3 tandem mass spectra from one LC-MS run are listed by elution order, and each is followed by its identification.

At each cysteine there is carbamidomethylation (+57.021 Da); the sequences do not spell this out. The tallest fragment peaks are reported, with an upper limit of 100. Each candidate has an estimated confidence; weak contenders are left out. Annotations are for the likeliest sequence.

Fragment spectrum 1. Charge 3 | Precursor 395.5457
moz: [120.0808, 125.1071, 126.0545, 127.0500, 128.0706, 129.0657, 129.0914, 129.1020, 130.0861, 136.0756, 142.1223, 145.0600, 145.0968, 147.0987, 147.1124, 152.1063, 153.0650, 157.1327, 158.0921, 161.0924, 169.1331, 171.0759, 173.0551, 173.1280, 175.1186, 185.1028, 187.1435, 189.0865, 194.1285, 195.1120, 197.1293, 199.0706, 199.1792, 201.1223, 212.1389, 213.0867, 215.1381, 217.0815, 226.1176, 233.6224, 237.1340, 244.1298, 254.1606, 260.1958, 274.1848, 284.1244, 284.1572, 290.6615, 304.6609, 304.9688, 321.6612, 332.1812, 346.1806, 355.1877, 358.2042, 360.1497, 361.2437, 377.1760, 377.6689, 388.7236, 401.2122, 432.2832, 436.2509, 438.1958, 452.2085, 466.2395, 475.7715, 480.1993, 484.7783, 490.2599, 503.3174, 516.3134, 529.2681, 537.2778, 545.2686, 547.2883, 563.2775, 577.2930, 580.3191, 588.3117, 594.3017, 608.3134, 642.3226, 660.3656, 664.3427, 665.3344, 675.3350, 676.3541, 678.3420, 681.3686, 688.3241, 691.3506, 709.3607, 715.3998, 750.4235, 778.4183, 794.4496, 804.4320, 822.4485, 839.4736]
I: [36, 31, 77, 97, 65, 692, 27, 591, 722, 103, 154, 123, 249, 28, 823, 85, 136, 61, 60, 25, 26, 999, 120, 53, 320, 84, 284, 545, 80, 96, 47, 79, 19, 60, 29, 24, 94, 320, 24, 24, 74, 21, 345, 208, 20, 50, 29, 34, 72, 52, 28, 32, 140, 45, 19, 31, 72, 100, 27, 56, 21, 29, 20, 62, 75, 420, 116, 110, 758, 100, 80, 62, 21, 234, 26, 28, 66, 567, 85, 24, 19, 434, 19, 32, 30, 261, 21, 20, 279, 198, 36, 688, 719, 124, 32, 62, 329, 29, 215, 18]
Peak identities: 147.1124 -> y1 +K, 260.1958 -> y2 +I, 361.2437 -> y3 +T, 432.2832 -> y4 +A, 503.3174 -> y5 +A, 715.3998 -> y7 +PD, 358.2042 -> y7²⁺, 436.2509 -> y8²⁺ +R, 484.7783 -> y9²⁺ +P, 217.0815 -> b2 +TD, 377.1760 -> b7²⁺, 129.1020 -> y1-H2O, 130.0861 -> y1-NH3, 475.7715 -> y9-H2O²⁺, 199.0706 -> b2-H2O, 189.0865 -> a2, 226.1176 -> internal AAT-H2O, 244.1298 -> internal AAT, 284.1244 -> internal PDA, 466.2395 -> internal DPRP, 537.2778 -> internal PRPDA, 608.3134 -> internal PRPDAA
Potential peptides:
1. TDPRPDAATIK | 99%
Mass error: -3.7 ppm; Protein: Tripeptidyl-peptidase 2 (Tpp2, Q64514); Measured neutral mass: 1183.615 Da; Residues whose order the peaks leave open: T1-D2, P5-D6

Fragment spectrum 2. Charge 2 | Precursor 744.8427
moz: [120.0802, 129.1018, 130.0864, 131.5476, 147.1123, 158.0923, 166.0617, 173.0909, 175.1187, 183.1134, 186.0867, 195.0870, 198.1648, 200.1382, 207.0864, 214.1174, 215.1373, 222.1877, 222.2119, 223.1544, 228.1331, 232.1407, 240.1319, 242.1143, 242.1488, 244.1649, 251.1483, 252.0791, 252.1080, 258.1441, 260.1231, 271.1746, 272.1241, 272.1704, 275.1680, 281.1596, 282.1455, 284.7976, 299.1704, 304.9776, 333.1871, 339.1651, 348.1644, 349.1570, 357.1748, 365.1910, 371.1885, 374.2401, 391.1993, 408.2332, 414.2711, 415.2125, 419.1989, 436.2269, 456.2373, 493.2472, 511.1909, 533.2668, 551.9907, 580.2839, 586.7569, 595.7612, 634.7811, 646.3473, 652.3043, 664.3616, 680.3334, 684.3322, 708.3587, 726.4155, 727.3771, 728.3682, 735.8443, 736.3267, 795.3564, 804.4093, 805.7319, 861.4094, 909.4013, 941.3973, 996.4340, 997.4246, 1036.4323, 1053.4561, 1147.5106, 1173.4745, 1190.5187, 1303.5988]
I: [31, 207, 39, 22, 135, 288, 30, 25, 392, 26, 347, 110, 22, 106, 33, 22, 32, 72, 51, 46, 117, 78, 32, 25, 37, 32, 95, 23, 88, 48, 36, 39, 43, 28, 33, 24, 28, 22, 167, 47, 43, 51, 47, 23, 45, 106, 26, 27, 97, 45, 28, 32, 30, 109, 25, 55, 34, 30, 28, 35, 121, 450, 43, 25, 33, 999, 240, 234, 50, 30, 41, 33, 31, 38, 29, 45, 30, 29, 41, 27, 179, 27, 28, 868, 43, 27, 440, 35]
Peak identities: 175.1187 -> y1 +R, 533.2668 -> y5, 680.3334 -> y6 +F, 795.3564 -> y7 +D, 909.4013 -> y8 +N, 996.4340 -> y9 +S, 1053.4561 -> y10 +G, 1190.5187 -> y11 +H, 595.7612 -> y11²⁺, 1303.5988 -> y12 +L, 652.3043 -> y12²⁺, 186.0867 -> b2 +NA, 299.1704 -> b3 +L, 436.2269 -> b4 +H, 493.2472 -> b5 +G, 580.2839 -> b6 +S, 1036.4323 -> y10-NH3, 586.7569 -> y11-H2O²⁺, 281.1596 -> b3-H2O, 282.1455 -> b3-NH3, 419.1989 -> b4-NH3, 158.0923 -> a2, 271.1746 -> a3, 408.2332 -> a4, 735.8443 -> p-H2O²⁺, 736.3267 -> p-NH3²⁺, 195.0870 -> internal HG, 223.1544 -> internal LH-CO, 251.1483 -> internal LH, 120.0802 -> imm F
Potential peptides:
1. NALHGSNDFAASER | 99%
Mass error: -3.0 ppm; Protein: Nucleoside diphosphate kinase homolog 5 (Nme5, Q99MH5); Measured neutral mass: 1487.671 Da; Residues whose order the peaks leave open: N1-A2, A10-E13

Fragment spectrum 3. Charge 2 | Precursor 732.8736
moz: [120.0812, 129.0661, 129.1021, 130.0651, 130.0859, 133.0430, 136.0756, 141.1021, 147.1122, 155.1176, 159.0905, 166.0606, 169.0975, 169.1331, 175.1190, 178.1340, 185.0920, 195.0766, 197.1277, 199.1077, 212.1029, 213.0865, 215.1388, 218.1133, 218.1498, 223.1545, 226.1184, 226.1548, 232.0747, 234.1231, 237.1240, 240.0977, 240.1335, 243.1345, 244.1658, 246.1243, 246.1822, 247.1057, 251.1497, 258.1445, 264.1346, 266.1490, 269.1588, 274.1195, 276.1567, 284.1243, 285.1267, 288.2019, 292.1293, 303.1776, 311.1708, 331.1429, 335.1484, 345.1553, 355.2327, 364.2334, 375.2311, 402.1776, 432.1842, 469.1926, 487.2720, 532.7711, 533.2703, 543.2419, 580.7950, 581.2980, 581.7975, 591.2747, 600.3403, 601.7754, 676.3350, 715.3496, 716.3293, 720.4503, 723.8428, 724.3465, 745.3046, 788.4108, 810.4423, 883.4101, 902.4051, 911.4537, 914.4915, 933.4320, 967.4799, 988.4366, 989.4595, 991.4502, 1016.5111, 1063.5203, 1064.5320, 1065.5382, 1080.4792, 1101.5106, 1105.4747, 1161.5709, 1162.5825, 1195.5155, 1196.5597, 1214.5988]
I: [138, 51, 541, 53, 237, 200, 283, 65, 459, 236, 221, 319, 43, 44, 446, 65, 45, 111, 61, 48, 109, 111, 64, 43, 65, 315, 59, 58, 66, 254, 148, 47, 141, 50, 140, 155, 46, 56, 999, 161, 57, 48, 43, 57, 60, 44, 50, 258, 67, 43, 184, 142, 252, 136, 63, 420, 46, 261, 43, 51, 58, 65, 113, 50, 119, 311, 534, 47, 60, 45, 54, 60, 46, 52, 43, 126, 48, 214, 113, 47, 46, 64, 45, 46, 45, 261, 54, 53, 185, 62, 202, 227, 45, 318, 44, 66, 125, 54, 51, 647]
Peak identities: 745.3046 -> y7, 988.4366 -> y9 +SR, 1101.5106 -> y10 +L, 1214.5988 -> y11 +L, 676.3350 -> y12²⁺ +H, 251.1497 -> b2 +LH, 364.2334 -> b3 +L, 720.4503 -> b6 +LSR, 223.1545 -> a2
Potential peptides:
1. LHLLSRPQDGEAE | 90%
Mass error: -2.9 ppm; Protein: Nurim (Nrm, Q8VC65); Measured neutral mass: 1463.733 Da; Residues whose order the peaks leave open: S5-R6, P7-E13

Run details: Sample organism: Mus musculus. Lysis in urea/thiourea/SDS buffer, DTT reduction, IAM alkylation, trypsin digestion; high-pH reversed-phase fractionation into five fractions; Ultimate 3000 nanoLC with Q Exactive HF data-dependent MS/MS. Experimental condition: material: male germ cells; time: round spermatids; fraction: fraction 1. The digestion used trypsin. Fragmentation by HCD; spectra measured on Q Exactive HF.